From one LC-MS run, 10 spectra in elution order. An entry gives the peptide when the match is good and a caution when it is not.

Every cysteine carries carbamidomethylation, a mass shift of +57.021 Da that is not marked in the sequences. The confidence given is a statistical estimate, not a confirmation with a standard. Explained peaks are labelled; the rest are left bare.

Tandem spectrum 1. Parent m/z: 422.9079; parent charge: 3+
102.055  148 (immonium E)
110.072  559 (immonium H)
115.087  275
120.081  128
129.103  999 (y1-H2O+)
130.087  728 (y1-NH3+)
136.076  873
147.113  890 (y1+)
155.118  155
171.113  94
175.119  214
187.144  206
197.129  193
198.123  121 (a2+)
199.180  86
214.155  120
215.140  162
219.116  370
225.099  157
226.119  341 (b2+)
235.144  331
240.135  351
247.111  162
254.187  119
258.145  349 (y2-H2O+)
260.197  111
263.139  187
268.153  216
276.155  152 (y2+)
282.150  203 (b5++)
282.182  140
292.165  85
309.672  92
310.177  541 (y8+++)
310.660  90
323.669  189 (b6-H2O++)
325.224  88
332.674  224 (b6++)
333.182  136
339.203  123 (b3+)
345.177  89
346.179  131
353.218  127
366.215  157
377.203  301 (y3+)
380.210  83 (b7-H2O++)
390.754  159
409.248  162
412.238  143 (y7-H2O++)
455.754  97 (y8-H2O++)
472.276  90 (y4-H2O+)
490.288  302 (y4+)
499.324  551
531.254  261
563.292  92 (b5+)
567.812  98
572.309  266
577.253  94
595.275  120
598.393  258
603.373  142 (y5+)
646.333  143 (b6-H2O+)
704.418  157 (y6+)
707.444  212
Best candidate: PQLSHTILTEK
Probability correct: 0.99

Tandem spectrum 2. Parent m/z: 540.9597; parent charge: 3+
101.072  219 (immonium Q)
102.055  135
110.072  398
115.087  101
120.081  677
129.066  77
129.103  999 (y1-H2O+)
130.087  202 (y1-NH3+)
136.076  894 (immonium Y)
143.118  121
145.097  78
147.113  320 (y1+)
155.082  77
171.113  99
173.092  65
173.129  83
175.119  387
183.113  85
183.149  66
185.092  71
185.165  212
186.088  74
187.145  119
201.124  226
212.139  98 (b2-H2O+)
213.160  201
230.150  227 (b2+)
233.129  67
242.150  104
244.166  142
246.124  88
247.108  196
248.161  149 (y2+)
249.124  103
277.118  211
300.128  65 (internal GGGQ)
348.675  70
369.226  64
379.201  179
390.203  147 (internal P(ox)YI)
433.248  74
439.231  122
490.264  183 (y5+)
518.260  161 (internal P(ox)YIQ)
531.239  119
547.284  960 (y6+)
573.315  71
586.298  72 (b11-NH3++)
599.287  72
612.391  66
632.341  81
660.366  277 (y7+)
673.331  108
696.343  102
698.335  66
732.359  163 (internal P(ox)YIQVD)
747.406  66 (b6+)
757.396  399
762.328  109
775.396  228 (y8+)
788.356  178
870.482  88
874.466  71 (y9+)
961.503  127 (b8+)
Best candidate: TKP(ox)YIQVDIGGGQTK
Probability correct: 0.70

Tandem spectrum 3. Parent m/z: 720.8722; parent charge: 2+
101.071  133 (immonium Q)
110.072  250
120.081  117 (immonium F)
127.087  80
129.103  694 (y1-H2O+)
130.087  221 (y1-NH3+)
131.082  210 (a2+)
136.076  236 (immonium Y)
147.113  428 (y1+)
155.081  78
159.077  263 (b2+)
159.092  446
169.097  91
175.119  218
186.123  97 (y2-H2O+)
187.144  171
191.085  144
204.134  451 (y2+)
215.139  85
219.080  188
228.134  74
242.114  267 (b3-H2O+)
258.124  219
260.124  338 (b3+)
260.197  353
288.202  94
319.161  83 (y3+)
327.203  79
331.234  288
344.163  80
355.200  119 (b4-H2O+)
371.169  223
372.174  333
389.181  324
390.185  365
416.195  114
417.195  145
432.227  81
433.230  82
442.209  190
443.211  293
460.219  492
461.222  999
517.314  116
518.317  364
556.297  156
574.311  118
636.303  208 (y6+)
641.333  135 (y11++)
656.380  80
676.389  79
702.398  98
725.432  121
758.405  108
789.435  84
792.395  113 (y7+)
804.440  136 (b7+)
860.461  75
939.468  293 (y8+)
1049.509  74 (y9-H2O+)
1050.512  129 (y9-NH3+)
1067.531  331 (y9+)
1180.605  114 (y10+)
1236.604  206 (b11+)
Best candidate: SATLQFRPGYDGK selected as M+1
Probability correct: 0.99

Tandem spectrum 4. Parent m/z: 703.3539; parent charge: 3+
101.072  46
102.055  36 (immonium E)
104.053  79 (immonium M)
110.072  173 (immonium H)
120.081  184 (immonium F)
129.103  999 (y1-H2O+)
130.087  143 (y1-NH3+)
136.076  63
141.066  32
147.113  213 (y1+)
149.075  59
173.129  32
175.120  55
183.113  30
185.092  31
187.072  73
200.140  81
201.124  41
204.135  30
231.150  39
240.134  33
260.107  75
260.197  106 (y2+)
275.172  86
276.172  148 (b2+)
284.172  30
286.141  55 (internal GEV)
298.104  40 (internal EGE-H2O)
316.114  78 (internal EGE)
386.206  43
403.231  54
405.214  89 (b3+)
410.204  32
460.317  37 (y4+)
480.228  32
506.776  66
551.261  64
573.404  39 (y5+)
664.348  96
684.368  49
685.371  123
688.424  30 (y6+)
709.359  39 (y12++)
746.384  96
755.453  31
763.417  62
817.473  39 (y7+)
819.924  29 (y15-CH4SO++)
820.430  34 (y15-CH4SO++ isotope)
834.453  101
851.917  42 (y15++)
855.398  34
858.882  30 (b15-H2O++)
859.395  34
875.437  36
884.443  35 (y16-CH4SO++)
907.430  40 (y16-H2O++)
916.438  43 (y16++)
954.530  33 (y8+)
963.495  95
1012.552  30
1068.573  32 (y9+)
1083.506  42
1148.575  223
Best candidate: FKEGEVTTM(ox)NHEDLSLLK selected as M+1
Probability correct: 0.99

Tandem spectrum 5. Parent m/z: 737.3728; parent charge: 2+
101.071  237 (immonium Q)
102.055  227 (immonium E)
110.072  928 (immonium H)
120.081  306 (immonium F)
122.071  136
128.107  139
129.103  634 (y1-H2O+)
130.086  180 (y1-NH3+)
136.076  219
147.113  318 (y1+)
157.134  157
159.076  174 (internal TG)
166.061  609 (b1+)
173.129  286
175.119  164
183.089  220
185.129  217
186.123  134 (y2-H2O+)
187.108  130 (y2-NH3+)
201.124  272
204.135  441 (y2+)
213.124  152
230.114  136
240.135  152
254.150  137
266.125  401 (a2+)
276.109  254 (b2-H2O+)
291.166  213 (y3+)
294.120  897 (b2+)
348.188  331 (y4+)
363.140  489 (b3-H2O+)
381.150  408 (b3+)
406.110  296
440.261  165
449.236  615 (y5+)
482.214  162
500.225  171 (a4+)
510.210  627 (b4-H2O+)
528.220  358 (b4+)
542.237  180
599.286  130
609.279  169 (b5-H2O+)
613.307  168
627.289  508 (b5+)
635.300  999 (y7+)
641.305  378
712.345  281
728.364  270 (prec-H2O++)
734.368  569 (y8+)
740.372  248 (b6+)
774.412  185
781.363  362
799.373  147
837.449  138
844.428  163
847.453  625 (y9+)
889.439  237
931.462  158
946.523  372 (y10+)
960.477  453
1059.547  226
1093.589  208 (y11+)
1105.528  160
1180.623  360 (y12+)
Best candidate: (fo)-HQSFVLVGETGSGK
Probability correct: 0.90

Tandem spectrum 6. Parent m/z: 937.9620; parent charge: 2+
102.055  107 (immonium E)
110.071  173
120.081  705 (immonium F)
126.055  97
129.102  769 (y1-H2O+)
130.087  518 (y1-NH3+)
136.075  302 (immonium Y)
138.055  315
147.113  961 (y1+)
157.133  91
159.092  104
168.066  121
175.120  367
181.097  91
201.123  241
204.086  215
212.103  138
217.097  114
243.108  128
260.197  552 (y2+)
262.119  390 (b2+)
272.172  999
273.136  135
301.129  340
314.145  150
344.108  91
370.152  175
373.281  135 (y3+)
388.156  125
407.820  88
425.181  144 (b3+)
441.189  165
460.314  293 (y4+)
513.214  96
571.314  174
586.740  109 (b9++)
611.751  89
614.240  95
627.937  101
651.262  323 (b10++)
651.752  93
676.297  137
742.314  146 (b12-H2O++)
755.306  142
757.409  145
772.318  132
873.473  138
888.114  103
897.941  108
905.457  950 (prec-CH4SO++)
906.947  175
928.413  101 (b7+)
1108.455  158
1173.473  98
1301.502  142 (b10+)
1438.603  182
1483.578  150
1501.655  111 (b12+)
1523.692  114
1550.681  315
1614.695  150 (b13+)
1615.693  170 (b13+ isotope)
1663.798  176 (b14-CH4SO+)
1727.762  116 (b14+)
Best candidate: FNYM(ox)AEREDELSLIK selected as M+1
Probability correct: 0.99

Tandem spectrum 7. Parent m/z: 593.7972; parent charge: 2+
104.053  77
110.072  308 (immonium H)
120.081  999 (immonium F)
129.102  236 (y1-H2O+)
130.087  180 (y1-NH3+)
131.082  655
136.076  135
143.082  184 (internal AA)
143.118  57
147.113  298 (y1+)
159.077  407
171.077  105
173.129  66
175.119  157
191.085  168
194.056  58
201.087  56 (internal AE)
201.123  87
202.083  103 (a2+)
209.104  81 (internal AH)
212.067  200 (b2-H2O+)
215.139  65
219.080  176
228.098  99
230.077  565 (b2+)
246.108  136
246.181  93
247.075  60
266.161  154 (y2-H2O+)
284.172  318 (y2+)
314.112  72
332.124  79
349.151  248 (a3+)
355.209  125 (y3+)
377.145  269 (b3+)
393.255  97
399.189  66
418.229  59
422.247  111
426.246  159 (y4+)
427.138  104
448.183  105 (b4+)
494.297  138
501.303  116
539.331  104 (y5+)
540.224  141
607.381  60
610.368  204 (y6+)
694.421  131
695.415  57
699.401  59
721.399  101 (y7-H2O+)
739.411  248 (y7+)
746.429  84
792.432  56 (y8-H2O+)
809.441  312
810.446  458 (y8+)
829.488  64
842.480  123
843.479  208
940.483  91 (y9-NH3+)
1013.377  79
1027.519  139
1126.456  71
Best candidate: (fo)-SNFAEALAAHK
Probability correct: 0.90

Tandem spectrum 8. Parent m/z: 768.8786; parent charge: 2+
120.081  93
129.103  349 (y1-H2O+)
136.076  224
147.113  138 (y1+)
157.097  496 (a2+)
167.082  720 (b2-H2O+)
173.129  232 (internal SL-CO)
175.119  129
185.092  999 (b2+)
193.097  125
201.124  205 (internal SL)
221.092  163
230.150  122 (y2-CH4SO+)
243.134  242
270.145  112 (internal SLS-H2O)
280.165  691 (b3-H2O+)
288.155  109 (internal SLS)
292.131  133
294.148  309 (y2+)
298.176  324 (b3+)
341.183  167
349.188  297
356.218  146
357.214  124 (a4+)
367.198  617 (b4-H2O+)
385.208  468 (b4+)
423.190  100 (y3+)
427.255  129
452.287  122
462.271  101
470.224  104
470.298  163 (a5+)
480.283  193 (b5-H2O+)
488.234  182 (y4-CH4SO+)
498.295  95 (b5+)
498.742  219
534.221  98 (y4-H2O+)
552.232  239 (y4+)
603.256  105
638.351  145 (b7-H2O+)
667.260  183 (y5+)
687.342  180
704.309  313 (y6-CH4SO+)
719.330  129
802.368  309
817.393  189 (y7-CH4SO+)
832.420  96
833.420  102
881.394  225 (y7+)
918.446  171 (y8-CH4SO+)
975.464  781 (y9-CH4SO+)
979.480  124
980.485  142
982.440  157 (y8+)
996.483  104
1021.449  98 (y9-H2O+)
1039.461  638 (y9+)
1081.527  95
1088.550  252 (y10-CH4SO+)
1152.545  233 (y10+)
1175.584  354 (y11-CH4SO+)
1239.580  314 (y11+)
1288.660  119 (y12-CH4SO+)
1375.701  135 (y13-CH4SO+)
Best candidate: PSLSLGTITDEEM(ox)K
Probability correct: 0.99

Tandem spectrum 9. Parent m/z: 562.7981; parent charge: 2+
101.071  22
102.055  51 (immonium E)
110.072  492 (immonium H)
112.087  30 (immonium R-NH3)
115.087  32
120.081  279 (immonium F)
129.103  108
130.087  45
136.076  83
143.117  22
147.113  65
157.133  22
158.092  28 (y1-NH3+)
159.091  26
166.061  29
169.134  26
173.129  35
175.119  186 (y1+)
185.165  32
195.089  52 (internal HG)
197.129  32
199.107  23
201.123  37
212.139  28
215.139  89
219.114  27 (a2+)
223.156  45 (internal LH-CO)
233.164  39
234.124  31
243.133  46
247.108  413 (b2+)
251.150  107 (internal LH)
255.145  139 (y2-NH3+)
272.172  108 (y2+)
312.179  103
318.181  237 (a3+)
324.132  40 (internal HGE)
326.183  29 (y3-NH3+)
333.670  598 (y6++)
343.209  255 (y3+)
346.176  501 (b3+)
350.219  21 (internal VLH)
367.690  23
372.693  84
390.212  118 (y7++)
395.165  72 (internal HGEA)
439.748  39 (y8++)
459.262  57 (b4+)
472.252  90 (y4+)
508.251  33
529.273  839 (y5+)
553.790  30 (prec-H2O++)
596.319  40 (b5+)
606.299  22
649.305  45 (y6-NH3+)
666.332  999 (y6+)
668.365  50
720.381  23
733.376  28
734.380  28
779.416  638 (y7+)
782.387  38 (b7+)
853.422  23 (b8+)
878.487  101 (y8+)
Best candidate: (fo)-FAVLHGEAPR
Probability correct: 0.85

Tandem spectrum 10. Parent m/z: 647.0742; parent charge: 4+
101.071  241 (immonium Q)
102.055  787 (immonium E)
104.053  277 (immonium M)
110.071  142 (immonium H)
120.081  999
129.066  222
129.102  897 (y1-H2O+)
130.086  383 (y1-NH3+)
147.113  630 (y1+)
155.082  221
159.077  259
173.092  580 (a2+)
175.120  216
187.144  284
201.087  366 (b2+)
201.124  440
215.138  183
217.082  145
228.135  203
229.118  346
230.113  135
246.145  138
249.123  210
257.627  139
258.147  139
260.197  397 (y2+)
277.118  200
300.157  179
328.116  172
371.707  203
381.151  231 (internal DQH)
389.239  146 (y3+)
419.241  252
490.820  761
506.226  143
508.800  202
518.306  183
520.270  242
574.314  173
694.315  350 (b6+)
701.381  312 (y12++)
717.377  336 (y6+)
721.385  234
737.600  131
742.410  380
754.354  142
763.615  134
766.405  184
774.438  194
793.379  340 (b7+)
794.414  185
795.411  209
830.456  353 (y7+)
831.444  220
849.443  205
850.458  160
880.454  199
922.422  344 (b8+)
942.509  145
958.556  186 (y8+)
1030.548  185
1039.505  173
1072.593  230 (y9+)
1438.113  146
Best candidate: AEDQHLVEMEDTLNKLQEAEIK selected as M+2
Probability correct: 0.99

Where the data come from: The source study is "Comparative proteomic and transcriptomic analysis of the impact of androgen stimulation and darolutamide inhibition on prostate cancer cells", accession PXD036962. The sample under study is from Homo sapiens. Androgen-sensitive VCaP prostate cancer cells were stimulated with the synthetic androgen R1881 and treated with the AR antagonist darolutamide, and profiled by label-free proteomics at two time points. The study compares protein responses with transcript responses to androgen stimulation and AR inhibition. The sample: strain: VCaP; material: prostate cancer cell line. Proteins were proteolysed with trypsin. Data were collected with HCD fragmentation on Q Exactive Plus.